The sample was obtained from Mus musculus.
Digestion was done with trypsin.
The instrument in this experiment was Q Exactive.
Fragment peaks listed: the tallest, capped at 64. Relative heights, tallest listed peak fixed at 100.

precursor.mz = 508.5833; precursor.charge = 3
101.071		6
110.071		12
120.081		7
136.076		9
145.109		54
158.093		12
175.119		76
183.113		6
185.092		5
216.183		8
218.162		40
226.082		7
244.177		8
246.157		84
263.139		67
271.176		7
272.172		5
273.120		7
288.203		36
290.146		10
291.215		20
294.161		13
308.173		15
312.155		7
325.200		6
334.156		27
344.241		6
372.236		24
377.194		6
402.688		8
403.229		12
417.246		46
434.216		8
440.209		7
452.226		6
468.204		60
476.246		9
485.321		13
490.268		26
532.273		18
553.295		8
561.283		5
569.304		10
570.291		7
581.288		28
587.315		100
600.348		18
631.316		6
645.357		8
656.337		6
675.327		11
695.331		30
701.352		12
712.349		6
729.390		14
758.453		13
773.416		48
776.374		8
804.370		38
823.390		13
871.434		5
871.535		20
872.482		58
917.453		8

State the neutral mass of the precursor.
In daltons, 1522.728, from (m/z − 1.00728) × 3.

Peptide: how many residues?
The peptide is 11 residues long.

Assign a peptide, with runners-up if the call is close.
#1 [iTRAQ4plex]-YC[Carbamidomethyl]LNQNPSLDR (0.99)

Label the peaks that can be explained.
{"101.071": "imm(Q)", "136.076": "imm(Y)", "145.109": "cleaved tag", "158.093": "y1-NH3+", "175.119": "y1+", "273.120": "y2-NH3+", "290.146": "y2+", "294.161": "y5++", "308.173": "b1+", "403.229": "y3+", "440.209": "a2+", "468.204": "b2+", "553.295": "a3+", "569.304": "y5-H2O+", "570.291": "y5-NH3+", "581.288": "b3+", "587.315": "y5+", "695.331": "b4+", "701.352": "y6+", "823.390": "b5+"}

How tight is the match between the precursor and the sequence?
theoretical_mz=508.5846; error=-2.6 ppm.

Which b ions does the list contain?
b1, b2, b3, b4 and b5.

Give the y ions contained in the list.
y1, y2, y3, y5 and y6.

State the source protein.
Sperm microtubule inner protein 8 (Spmip8, Q6IMH0), residues 175 to 185.